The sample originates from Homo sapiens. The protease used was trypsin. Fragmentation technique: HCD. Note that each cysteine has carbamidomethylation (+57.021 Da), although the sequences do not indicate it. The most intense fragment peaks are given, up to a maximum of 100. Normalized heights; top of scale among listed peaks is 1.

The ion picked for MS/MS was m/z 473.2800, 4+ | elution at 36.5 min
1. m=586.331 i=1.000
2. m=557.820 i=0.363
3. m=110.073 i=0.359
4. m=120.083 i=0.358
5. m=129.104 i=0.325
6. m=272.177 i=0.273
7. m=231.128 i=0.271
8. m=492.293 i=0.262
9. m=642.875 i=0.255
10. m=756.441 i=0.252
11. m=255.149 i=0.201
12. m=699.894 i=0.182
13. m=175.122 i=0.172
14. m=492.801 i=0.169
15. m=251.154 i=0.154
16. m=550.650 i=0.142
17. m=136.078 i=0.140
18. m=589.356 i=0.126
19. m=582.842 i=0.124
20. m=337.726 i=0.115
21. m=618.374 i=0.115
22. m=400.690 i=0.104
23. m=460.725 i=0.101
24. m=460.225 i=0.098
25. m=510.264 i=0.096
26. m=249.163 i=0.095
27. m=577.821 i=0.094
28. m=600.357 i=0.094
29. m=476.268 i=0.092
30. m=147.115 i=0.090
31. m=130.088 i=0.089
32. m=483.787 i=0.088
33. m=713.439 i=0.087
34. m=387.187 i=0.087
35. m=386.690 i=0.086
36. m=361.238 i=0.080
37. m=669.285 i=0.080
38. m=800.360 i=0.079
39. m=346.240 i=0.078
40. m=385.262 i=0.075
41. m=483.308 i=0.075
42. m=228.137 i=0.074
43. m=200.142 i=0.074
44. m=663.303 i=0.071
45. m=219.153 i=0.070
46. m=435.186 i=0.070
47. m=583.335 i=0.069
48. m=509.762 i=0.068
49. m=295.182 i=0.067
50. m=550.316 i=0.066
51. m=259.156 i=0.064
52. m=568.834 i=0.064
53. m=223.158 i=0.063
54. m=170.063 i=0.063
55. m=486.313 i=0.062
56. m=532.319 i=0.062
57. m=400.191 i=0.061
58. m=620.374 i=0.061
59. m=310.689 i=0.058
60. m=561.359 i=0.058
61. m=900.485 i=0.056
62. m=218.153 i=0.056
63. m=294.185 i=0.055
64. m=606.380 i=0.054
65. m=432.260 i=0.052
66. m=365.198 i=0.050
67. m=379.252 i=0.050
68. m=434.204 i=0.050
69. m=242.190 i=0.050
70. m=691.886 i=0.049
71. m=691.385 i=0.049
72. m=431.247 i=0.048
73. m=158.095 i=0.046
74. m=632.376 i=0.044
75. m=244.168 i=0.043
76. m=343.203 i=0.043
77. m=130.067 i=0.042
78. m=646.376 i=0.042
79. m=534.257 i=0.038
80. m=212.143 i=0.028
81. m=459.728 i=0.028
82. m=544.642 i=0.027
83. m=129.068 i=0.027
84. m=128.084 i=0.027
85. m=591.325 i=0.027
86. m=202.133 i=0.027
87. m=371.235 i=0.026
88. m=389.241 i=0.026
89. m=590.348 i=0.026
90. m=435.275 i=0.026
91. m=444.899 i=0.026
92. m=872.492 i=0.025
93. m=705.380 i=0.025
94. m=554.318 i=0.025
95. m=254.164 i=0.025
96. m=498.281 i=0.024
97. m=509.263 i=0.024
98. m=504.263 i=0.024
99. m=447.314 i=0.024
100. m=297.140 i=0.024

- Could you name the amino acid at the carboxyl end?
  R, that is, arginine.

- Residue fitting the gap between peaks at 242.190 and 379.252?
  The spacing of 137.062 matches histidine (H), whose residue mass is 137.059.

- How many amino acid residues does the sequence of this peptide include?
  16 amino acid residues.

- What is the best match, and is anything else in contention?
  1. LKHLNLGMNRLNTLPR (99%)

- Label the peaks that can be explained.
  586.331	y10 2+
557.820	y9 2+
110.073	imm(H)
272.177	y2
492.293	y8 2+
642.875	y11 2+
756.441	y13 2+
255.149	y2-NH3
699.894	y12 2+
175.122	y1
251.154	int. HL
589.356	b5-NH3
577.821	y10-NH3 2+
600.357	y5
483.787	y8-NH3 2+
713.439	y6
361.238	b3-H2O
385.262	y3
228.137	int. LN
200.142	int. LN-CO
583.335	y5-NH3
295.182	b5-NH3 2+
550.316	y14 3+
223.158	int. HL-CO
486.313	y4
606.380	b5
365.198	int. HLN
379.252	b3
242.190	b2
691.886	y12-NH3 2+ iso1
691.385	y12-NH3 2+
158.095	y1-NH3
435.275	y7 2+
254.164	y2-H2O

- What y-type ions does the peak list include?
  y1, y2, y3, y4, y5, y6, y7, y8, y9, y10, y11, y12, y13 and y14.

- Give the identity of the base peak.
  The signal at m/z 586.331 corresponds to y10 2+, namely the last 10 residues (GMNRLNTLPR), charge 2+.